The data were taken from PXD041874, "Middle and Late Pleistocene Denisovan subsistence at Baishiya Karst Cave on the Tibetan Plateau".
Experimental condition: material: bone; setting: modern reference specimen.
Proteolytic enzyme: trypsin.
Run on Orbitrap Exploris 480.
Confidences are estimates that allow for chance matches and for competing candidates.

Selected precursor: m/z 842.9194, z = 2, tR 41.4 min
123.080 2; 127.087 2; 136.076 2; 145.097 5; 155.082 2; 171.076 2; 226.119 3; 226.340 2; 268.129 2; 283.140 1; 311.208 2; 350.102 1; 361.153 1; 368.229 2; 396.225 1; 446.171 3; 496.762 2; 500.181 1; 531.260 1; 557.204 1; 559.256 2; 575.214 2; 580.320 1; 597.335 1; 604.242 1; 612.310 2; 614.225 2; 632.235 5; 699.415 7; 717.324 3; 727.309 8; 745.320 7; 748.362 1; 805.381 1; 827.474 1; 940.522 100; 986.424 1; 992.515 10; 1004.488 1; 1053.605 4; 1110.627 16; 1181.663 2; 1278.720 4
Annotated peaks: no assignments
Candidates, best first: no confident match
Measured neutral mass: 1683.824 Da